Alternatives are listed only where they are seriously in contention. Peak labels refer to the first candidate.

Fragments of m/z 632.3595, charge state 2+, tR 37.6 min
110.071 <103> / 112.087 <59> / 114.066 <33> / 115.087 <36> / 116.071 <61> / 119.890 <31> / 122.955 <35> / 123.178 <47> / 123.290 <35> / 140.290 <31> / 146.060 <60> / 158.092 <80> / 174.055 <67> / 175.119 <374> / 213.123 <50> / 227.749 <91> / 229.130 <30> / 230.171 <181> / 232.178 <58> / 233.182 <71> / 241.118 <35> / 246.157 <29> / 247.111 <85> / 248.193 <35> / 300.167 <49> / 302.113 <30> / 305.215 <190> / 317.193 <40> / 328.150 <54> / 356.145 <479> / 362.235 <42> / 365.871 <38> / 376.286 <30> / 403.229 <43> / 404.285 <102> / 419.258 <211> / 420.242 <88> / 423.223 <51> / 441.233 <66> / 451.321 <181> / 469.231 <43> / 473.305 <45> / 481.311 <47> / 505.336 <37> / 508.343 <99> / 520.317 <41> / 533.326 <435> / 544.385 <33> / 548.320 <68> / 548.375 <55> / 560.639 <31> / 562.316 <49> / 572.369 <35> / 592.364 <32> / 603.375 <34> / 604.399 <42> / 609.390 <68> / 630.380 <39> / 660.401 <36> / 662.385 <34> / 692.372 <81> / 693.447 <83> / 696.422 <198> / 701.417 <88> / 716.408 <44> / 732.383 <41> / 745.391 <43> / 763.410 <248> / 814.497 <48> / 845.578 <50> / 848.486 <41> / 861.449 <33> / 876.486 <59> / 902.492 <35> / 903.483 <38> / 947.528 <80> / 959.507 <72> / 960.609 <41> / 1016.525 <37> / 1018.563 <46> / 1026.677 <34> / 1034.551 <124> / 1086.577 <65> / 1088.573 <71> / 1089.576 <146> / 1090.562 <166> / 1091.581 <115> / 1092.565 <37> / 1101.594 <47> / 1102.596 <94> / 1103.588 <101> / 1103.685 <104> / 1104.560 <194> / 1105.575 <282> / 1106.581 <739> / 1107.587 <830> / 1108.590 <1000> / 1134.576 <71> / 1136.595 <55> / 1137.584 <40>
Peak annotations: 175.119 = y1 +R, 246.157 = y2 +A, 317.193 = y3 +A, 716.408 = y8, 902.492 = y9 +W, 362.235 = b1 +(tmtpro)-G, 548.320 = b2 +W, 692.372 = b4 +GS, 763.410 = b5 +A, 876.486 = b6 +L, 947.528 = b7 +A, 1018.563 = b8 +A, 158.092 = y1-NH3, 229.130 = y2-NH3, 300.167 = y3-NH3, 745.391 = b5-H2O, 520.317 = a2, 112.087 = imm R-NH3, 305.215 = whole tag
First choice: (tmtpro)-GWGSALAAAR - strong
Mods: a TMTpro tag on the N-terminus | Chemical formula: C50[13C]7H91N15[15N]2O15 | Theoretical neutral mass: 1262.7056 Da | Mass error: -0.9 ppm | Cleavages seen: 8 of 9 | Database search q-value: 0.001 | Protein: Ceramide synthase 1 (CERS1, P27544) | Residues: 26-35 | Precursor neutral mass: 1262.704 Da | Order not fixed by the main ion series: G3-S4

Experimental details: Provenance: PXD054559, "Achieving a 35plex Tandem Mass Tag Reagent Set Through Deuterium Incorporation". The material is from Homo sapiens. Experimental condition: material: cells. For digestion, trypsin was used. How were the ions fragmented? By HCD.